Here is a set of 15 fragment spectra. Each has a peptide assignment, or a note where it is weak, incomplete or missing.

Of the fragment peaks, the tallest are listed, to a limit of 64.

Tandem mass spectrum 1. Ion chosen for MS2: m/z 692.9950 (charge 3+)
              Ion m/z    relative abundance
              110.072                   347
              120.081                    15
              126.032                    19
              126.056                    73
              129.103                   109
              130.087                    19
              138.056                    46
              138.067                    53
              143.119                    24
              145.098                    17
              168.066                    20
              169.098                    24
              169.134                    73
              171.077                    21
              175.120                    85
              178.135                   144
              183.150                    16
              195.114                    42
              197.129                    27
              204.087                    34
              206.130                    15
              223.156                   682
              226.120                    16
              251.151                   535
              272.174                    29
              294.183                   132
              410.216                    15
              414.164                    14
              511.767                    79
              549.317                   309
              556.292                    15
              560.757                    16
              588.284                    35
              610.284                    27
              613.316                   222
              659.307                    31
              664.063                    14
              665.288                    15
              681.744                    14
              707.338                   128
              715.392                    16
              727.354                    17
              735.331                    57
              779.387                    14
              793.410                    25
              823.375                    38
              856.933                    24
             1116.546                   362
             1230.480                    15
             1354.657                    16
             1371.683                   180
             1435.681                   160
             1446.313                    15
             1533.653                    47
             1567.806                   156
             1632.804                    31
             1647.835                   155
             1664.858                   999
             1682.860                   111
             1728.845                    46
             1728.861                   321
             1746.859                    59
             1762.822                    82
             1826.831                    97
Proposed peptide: HLPPVPSNDSRPS(+79.97)PPM(+15.99)PR
Confidence in the match: fair
Competing matches: HLPPVPSNDS(+79.97)RPSPPM(+15.99)PR [speculative]
These differ only in where the modification sits.
Neutral mass: 2075.963 Da
Fragment ions for the leading candidate:
Imm-H: 110.07
y1: 175.12
a2: 223.16
b2: 251.15
y2: 272.17
PPV internal: 294.18
PSND internal: 414.16
y9-H3PO4(2+): 511.77
y5-CH4SO: 549.32
y9(2+): 560.76
PVPSND internal: 610.28
y5: 613.32
y7-H3PO4: 779.39
y13-H3PO4: 1435.68
y13: 1533.65
y16-H3PO4: 1728.85
y16: 1826.83

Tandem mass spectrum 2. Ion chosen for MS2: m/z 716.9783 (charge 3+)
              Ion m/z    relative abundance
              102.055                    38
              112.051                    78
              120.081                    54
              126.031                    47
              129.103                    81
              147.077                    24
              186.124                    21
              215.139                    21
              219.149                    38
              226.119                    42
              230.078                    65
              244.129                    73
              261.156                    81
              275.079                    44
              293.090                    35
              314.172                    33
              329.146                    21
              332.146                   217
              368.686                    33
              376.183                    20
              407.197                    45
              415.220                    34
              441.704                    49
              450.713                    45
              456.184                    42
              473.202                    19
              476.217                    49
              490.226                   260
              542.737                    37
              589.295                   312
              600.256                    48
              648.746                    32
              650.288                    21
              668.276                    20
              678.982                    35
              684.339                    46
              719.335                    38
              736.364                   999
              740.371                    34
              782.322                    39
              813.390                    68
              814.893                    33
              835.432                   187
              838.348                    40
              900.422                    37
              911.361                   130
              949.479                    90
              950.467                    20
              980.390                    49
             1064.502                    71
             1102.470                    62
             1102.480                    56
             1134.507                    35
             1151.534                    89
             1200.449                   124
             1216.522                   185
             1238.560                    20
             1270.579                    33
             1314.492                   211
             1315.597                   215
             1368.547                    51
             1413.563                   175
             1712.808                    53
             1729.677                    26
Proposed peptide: SGS(+79.97)RLSNESSDNVFVNDNK
Confidence in the match: tentative
Competing matches: SGSRLS(+79.97)NESSDNVFVNDNK [speculative]; S(+79.97)GSRLSNESSDNVFVNDNK [speculative]
These differ only in where the modification sits.
Neutral mass: 2147.913 Da
Fragment ions for the leading candidate:
Imm-E: 102.06
Imm-F: 120.08
y1-H2O: 129.10
DN internal: 230.08
y2-NH3: 244.13
y2: 261.16
DNV internal: 329.15
y6(2+): 368.69
y3: 376.18
b8-H3PO4(2+): 407.20
b9-H3PO4(2+): 450.71
b8(2+): 456.18
y4-NH3: 473.20
DNVF internal: 476.22
y4: 490.23
y5: 589.30
b12-H2O(2+): 648.75
b6: 668.28
b7-H3PO4: 684.34
y6-NH3: 719.34
y6: 736.36
b7: 782.32
b8-H3PO4: 813.39
y7: 835.43
b9-H3PO4: 900.42
b8: 911.36
y8: 949.48
b9-H2O: 980.39
y9: 1064.50
b11-H3PO4: 1102.48
y10-NH3: 1134.51
y10: 1151.53
b11: 1200.45
b12-H3PO4: 1216.52
y11: 1238.56
b12: 1314.49
b13-H3PO4: 1315.60
b13: 1413.56

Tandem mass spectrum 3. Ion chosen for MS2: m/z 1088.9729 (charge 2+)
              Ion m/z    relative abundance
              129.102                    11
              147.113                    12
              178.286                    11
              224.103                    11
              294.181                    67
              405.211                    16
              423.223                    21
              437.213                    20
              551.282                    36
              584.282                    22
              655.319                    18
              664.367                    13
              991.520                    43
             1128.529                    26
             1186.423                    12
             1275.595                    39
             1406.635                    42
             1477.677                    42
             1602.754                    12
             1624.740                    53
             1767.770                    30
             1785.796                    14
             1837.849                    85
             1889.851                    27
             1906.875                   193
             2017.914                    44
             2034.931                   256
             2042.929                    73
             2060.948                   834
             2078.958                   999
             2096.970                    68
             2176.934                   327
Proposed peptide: KSATYLY(+79.97)FLEYRY(+79.97)DGK
Confidence in the match: tentative
Competing matches: KSATYLYFLEY(+79.97)RY(+79.97)DGK [speculative]; KSATYLY(+79.97)FLEY(+79.97)RYDGK [speculative]
These differ only in where the modification sits.
From protein: Carboxylesterase type B domain-containing protein (A0A913XIW9)
Organism: Exaiptasia diaphana
Neutral mass: 2175.931 Da
Fragment ions for the leading candidate:
y1-H2O: 129.10
y1: 147.11
b5: 551.28
b9(2+): 584.28
b6: 664.37
parent: 2176.93

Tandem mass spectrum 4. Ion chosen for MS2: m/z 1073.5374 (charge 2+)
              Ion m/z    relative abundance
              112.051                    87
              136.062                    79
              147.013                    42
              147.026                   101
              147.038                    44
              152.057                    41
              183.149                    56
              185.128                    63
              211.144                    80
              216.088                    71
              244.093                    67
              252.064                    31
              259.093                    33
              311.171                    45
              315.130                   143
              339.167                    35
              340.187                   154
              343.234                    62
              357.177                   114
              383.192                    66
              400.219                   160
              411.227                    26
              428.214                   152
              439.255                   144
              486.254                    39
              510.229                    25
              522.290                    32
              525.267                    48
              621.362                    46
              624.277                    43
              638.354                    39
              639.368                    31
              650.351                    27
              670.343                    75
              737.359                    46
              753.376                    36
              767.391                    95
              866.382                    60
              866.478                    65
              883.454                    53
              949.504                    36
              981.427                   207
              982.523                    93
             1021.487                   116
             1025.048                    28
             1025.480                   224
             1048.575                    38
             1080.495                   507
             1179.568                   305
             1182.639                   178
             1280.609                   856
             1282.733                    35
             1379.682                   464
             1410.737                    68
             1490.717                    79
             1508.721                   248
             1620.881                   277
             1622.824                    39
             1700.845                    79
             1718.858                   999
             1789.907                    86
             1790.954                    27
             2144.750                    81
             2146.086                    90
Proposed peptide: LAGDAPLEVTVVDELNS(+79.97)PVK
Confidence in the match: firm
Elemental formula: C91H153N22O35P
Precursor mass error: -0.2 ppm
Matched intensity: 79%
Neutral mass: 2145.060 Da
Fragment ions:
PL-CO internal: 183.15
b2: 185.13
PL internal: 211.14
AGD internal: 244.09
AGDA internal: 315.13
b4-H2O: 339.17
PLE internal: 340.19
y3: 343.23
b4: 357.18
a5: 400.22
APLE internal: 411.23
b5: 428.21
PLEV internal: 439.26
y4: 510.23
b6: 525.27
y5: 624.28
b7: 638.35
PLEVTV internal: 639.37
y6: 737.36
b8: 767.39
y8-H3PO4: 883.45
b10-H2O: 949.50
y8: 981.43
y9-H3PO4: 982.52
b11-H2O: 1048.58
y9: 1080.50
y10: 1179.57
y11-H3PO4: 1182.64
y11: 1280.61
y12: 1379.68
y13-H3PO4: 1410.74
y13-H2O: 1490.72
y13: 1508.72
y15-H3PO4: 1620.88
y15-H2O: 1700.85
y15: 1718.86
y16: 1789.91

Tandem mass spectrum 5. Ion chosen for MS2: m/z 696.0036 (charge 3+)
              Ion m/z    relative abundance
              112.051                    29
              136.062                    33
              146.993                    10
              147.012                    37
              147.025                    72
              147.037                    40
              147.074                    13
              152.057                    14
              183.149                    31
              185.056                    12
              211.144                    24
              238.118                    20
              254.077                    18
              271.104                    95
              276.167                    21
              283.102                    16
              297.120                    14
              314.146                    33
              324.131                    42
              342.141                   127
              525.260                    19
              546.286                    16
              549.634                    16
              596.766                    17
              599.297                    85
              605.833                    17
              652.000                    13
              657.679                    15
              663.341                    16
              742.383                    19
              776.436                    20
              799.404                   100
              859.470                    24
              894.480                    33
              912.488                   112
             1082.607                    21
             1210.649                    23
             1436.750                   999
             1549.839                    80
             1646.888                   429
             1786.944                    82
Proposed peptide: SNS(+79.97)APLPEGAGIIGSHIETR
Confidence in the match: fair
Competing matches: S(+79.97)NSAPLPEGAGIIGSHIETR [speculative]
These differ only in where the modification sits.
From protein: Centrosome and spindle pole-associated protein 1 C-terminal domain-containing protein (A0A913XYY3)
Organism: Exaiptasia diaphana
Neutral mass: 2084.989 Da
Fragment ions for the leading candidate:
PL-CO internal: 183.15
b2-NH3: 185.06
PL internal: 211.14
b3-H3PO4: 271.10
y2: 276.17
b4-H3PO4: 342.14
y12(2+): 605.83
parent-H3PO4(3+): 663.34
y6: 742.38
y7: 799.40
y17(2+): 859.47
y8-H2O: 894.48
y8: 912.49
y10: 1082.61
y12: 1210.65
y14: 1436.75
y15: 1549.84
y16: 1646.89
y18-H3PO4: 1786.94

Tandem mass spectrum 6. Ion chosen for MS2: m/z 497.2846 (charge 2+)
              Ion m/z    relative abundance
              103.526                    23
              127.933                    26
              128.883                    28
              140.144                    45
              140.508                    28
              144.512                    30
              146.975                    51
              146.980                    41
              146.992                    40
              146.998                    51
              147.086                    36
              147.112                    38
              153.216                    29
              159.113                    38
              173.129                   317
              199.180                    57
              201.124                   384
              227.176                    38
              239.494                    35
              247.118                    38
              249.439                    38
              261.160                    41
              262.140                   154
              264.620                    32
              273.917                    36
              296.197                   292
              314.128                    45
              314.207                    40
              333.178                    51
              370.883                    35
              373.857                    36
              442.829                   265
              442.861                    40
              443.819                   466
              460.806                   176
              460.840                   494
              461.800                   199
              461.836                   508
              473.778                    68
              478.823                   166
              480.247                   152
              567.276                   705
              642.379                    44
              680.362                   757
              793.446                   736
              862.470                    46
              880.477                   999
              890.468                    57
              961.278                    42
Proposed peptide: LSILSFADK
Confidence in the match: firm
Elemental formula: C46H76N10O14
Precursor mass error: +0.4 ppm
Matched intensity: 59%
From protein: VWFA domain-containing protein (A0A913X0W5)
Organism: Exaiptasia diaphana
Neutral mass: 992.555 Da
Fragment ions:
y1: 147.11
a2: 173.13
IL-CO internal: 199.18
b2: 201.12
IL internal: 227.18
y2: 262.14
b3-H2O: 296.20
b3: 314.21
y3: 333.18
y4: 480.25
y5: 567.28
y6: 680.36
y7: 793.45
y8-H2O: 862.47
y8: 880.48

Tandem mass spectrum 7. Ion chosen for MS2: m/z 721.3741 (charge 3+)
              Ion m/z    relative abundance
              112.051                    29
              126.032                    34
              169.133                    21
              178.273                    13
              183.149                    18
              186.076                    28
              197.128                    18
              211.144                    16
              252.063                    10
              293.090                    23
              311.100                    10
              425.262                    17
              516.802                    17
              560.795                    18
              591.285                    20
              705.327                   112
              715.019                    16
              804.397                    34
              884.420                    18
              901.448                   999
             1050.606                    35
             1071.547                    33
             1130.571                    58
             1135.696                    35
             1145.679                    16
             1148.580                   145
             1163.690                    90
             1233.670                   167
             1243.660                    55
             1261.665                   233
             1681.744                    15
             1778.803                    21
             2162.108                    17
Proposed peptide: RAKS(+79.97)PILSGTGIPVNSTNNR
Confidence in the match: fair
Competing matches: RAKSPILS(+79.97)GTGIPVNSTNNR [speculative]
These differ only in where the modification sits.
From protein: Auxilin (A0A913YYP7)
Organism: Exaiptasia diaphana
Neutral mass: 2161.100 Da
Fragment ions for the leading candidate:
PV-CO internal: 169.13
PI-CO internal: 183.15
PV internal: 197.13
PI internal: 211.14
b4-H3PO4: 425.26
y5: 591.29
y6: 705.33
y7: 804.40
y8-NH3: 884.42
y8: 901.45
b11-H3PO4: 1050.61
y10: 1071.55
b11-H2O: 1130.57
b11: 1148.58
b12-H3PO4: 1163.69
a12: 1233.67
b12-H2O: 1243.66
b12: 1261.67
parent: 2162.11

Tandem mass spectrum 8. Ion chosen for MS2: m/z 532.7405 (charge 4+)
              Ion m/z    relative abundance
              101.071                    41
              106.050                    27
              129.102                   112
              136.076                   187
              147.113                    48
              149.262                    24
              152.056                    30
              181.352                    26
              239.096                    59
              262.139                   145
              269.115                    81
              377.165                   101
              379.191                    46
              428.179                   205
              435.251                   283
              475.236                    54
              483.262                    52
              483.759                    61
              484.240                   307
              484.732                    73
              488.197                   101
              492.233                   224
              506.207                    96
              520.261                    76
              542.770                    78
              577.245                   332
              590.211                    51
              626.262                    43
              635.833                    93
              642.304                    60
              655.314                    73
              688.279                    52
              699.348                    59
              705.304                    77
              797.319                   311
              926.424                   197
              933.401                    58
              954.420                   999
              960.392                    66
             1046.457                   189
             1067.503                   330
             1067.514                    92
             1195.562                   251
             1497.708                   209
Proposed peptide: DRHT(+79.97)PPAVIQNNQAEDDK
Confidence in the match: firm
Elemental formula: C84H135N28O35P
Precursor mass error: -2.5 ppm
Matched intensity: 58%
From protein: GYF domain-containing protein (A0A913YUP2)
Organism: Exaiptasia diaphana
Neutral mass: 2126.933 Da
Fragment ions:
Imm-Q: 101.07
y1-H2O: 129.10
y1: 147.11
y2: 262.14
y3: 377.17
b7-H3PO4(2+): 379.19
b7(2+): 428.18
y4-H2O: 488.20
b4-H3PO4: 492.23
y4: 506.21
y5: 577.25
b4: 590.21
b11(2+): 655.31
y6-NH3: 688.28
y6: 705.30
a8: 926.42
y8: 933.40
b8: 954.42
b9: 1067.50
b10: 1195.56

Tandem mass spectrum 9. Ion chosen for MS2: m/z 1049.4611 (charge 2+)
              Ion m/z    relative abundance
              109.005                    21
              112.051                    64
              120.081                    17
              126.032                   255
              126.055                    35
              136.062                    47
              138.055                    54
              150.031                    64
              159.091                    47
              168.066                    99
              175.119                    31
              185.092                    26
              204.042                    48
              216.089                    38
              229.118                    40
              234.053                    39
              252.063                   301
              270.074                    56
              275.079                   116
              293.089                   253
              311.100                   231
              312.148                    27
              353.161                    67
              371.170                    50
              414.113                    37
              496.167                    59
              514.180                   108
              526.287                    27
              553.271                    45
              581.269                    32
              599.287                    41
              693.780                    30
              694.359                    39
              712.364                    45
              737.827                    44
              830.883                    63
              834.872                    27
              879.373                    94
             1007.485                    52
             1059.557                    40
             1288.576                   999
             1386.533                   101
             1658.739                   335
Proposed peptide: IDLPSWPS(+79.97)DSSTNQDISR
Confidence in the match: fair
Competing matches: IDLPSWPSDSSTNQDIS(+79.97)R [speculative]; IDLPSWPSDS(+79.97)STNQDISR [speculative]; IDLPSWPSDSS(+79.97)TNQDISR [speculative]
These differ only in where the modification sits.
From protein: Uncharacterized protein (A0A913YIA6)
Organism: Exaiptasia diaphana
Neutral mass: 2096.908 Da
Fragment ions for the leading candidate:
Imm-W: 159.09
y1: 175.12
PS internal: 185.09
b2: 229.12
PSW-H2O internal: 353.16
PSW internal: 371.17
b5: 526.29
y12(2+): 693.78
b6-H2O: 694.36
b6: 712.36
y13-H3PO4(2+): 737.83
y9: 1007.49
y12-H3PO4: 1288.58
y15-H3PO4: 1658.74

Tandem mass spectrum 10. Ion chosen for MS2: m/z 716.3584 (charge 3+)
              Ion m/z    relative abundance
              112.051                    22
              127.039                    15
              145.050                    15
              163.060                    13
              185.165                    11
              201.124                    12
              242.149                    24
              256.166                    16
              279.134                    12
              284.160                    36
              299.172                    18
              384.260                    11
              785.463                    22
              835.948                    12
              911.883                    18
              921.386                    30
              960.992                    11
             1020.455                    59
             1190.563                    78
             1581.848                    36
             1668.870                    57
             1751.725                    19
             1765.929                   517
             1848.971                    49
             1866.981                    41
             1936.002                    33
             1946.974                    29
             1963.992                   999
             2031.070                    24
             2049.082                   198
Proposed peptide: IST(+79.97)PSNNTRPVDAAQVQLR
Confidence in the match: fair
Competing matches: ISTPS(+79.97)NNTRPVDAAQVQLR [speculative]
These differ only in where the modification sits.
From protein: G-protein-signaling modulator 2 (A0A913WQV0)
Organism: Exaiptasia diaphana
Neutral mass: 2146.053 Da
Fragment ions for the leading candidate:
b2: 201.12
b3-H3PO4: 284.16
AQV internal: 299.17
y7: 785.46
y14: 1581.85
y15: 1668.87
y16: 1765.93
y17-H3PO4: 1848.97
y18-H3PO4: 1936.00

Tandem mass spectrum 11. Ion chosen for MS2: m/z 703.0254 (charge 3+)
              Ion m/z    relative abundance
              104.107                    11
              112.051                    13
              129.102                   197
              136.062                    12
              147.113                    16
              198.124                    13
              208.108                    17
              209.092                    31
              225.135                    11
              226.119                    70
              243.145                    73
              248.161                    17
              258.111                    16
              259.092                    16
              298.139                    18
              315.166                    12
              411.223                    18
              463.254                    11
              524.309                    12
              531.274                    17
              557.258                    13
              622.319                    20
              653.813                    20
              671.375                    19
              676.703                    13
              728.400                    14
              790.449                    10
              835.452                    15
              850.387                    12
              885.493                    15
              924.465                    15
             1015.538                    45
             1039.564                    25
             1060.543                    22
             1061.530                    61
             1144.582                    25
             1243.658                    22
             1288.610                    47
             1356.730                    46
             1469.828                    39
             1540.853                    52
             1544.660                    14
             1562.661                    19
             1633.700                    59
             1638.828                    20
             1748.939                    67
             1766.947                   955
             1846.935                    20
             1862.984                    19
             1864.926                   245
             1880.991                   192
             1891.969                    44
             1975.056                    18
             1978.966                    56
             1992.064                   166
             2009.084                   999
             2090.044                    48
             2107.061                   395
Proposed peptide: no confident match
Neutral mass: 2106.054 Da

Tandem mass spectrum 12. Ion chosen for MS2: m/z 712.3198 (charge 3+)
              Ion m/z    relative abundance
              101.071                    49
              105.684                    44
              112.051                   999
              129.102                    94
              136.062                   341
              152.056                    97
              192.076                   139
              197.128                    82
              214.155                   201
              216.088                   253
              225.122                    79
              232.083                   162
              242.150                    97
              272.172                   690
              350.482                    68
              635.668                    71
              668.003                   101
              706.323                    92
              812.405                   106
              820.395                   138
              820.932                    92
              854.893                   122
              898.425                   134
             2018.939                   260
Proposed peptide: QLSS(+79.97)PDETEKQFVLT(+79.97)PR
Confidence in the match: good
Elemental formula: C86H141N23O36P2
Precursor mass error: -0.4 ppm
Matched intensity: 38%
From protein: MADS-box domain-containing protein (A0A913X451)
Organism: Exaiptasia diaphana
Neutral mass: 2133.938 Da
Fragment ions:
a1: 101.07
a2: 214.16
b2-NH3: 225.12
b2: 242.15
y2: 272.17
parent-H2O(3+): 706.32
y6: 812.41
y13(2+): 820.40
y14-H3PO4(2+): 854.89
y15-H3PO4(2+): 898.43

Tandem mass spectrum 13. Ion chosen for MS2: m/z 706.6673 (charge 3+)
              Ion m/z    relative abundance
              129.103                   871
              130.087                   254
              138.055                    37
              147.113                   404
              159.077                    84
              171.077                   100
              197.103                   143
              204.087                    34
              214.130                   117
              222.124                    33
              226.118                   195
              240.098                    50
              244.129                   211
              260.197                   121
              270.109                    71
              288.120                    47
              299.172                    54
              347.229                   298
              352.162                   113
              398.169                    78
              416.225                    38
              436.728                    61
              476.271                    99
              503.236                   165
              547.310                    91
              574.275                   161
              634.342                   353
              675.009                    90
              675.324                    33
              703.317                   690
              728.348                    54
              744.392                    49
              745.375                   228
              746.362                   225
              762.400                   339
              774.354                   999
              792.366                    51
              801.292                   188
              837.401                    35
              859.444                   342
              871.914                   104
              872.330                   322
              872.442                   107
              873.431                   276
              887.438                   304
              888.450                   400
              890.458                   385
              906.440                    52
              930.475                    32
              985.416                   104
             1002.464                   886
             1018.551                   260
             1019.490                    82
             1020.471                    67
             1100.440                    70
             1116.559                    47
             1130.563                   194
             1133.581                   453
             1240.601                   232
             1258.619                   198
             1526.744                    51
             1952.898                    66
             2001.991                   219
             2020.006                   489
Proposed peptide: GRYGS(+79.97)AEAIDKQQSAESLK
Confidence in the match: firm
Elemental formula: C85H141N26O35P
Precursor mass error: +0.5 ppm
Matched intensity: 75%
Neutral mass: 2116.980 Da
Fragment ions:
y1-H2O: 129.10
y1-NH3: 130.09
y1: 147.11
SA internal: 159.08
b2-NH3: 197.10
b2: 214.13
DK internal: 244.13
y2: 260.20
SAE-H2O internal: 270.11
SAE internal: 288.12
y3: 347.23
b7-H3PO4(2+): 352.16
y8-H2O(2+): 436.73
y4: 476.27
b5-H3PO4: 503.24
y5: 547.31
b6-H3PO4: 574.28
y6: 634.34
b7-H3PO4: 703.32
y7-H2O: 744.39
y7-NH3: 745.38
y7: 762.40
b8-H3PO4: 774.35
b7: 801.29
b16-H3PO4(2+): 837.40
b8: 872.33
y8-H2O: 872.44
y8-NH3: 873.43
b9-H3PO4: 887.44
y8: 890.46
b9: 985.42
b10-H3PO4: 1002.46
y9: 1018.55
b10: 1100.44
y10-NH3: 1116.56
b11-H3PO4: 1130.56
y10: 1133.58
b12-H3PO4: 1258.62

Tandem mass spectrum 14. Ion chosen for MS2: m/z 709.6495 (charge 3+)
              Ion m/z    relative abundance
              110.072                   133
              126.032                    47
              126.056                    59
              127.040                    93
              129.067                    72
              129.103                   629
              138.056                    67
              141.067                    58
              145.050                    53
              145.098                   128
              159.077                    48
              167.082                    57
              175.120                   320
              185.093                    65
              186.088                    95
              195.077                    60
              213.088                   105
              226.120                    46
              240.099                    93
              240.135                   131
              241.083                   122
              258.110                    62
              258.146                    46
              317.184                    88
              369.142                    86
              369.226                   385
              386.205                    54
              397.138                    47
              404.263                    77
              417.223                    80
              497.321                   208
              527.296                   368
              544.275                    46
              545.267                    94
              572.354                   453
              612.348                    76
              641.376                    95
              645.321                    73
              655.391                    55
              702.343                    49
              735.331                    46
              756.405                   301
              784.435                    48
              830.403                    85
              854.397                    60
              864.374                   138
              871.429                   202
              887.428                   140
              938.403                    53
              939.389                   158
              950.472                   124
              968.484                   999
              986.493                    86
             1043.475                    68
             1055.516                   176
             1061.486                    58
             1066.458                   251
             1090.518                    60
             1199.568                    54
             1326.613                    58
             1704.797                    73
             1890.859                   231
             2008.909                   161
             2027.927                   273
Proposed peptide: KEQGTTGQGSSPDDS(+79.97)PATKR
Confidence in the match: firm
Elemental formula: C81H136N27O38P
Precursor mass error: -0.5 ppm
Matched intensity: 48%
Neutral mass: 2125.927 Da
Fragment ions:
GT-H2O internal: 141.07
GT internal: 159.08
y1: 175.12
b3-NH3(2+): 185.09
QG internal: 186.09
PD internal: 213.09
EQ-H2O internal: 240.10
b2-H2O: 240.14
EQ internal: 258.11
b2: 258.15
b3: 386.21
y3: 404.26
b5: 544.28
y5: 572.35
y6-H3PO4: 641.38
b6: 645.32
b7: 702.34
y7-H3PO4: 756.41
b8: 830.40
y8-H3PO4: 871.43
b9: 887.43
y9-H3PO4: 968.48
b11-H2O: 1043.48
y10-H3PO4: 1055.52
b11: 1061.49
y9: 1066.46
y12-H3PO4: 1199.57

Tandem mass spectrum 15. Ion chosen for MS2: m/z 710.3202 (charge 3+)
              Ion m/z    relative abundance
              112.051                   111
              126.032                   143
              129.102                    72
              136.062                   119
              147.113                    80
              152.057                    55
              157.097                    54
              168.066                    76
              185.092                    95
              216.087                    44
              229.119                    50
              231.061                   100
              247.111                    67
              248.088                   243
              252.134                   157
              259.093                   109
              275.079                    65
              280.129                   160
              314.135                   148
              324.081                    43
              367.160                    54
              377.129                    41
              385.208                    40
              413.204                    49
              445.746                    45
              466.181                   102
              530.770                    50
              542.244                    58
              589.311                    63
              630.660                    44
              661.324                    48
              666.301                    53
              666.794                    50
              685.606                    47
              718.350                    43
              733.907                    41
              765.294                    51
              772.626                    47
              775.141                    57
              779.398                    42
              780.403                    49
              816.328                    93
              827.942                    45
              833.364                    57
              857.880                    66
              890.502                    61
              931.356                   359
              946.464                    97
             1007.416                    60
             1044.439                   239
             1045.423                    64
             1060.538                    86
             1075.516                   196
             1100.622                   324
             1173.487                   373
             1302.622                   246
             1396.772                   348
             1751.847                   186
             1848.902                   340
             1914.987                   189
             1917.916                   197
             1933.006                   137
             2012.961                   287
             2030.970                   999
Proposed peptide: (+42.01)-AS(+79.97)PSTS(+79.97)PAQPLHVQHLEK
Confidence in the match: fair
Competing matches: (+42.01)-ASPS(+79.97)TS(+79.97)PAQPLHVQHLEK [speculative]; (+42.01)-AS(+79.97)PST(+79.97)SPAQPLHVQHLEK [speculative]
These differ only in where the modification sits.
From protein: Chromatin-remodeling ATPase INO80 (A0A913YHC1)
Organism: Exaiptasia diaphana
Neutral mass: 2127.939 Da
Fragment ions for the leading candidate:
y1-H2O: 129.10
y1: 147.11
b3-H3PO4: 280.13
b4-H3PO4: 367.16
y7(2+): 445.75
b9-H3PO4: 931.36
y9: 1100.62
y12: 1396.77
y15: 1751.85
y16: 1848.90
y17-H3PO4: 1917.92

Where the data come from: Sample from Exaiptasia diaphana. Phosphoproteomics of the sea anemone Aiptasia comparing aposymbiotic (symbiont-free) and symbiotic anemones. The peptides come from proteins digested with trypsin. Fragment peaks have been charge-reduced to 1+ wherever their charge could be determined.